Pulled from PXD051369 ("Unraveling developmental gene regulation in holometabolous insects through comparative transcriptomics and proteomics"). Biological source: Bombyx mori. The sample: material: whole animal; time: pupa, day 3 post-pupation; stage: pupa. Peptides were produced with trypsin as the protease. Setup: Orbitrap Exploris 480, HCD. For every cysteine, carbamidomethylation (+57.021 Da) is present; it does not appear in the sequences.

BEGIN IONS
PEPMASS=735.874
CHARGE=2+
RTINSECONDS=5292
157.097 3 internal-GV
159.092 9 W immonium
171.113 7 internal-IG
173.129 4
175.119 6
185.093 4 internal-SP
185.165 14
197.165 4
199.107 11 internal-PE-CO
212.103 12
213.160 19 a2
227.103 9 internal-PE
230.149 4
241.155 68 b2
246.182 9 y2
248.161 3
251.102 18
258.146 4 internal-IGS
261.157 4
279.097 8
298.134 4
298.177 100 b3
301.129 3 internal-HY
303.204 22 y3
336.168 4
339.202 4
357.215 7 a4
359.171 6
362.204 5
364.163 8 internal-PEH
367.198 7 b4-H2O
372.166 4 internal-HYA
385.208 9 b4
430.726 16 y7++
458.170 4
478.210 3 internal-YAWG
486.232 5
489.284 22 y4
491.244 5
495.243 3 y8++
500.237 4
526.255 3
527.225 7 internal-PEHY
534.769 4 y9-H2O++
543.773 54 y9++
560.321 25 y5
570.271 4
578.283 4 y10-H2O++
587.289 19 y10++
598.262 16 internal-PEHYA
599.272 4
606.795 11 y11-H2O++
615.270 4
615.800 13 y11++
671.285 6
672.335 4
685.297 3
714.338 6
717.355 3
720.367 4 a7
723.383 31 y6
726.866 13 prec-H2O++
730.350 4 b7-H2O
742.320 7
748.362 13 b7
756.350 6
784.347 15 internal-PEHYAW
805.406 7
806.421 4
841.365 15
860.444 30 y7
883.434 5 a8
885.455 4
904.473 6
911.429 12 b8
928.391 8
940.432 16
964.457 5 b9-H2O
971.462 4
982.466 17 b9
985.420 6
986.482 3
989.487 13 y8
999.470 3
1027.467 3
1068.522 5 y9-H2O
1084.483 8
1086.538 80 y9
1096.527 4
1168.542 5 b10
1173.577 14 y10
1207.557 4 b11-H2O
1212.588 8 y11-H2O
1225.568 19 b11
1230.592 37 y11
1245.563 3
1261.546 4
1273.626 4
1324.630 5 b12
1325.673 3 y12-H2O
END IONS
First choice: (fo)-VIGSPEHYAWGVK
Certainty: 0.85
PTMs: formylation on the N-terminus
Elemental formula: C69H99N17O19
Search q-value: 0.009
Measured neutral mass: 1469.733 Da
Residues whose order the peaks leave open: V1-I2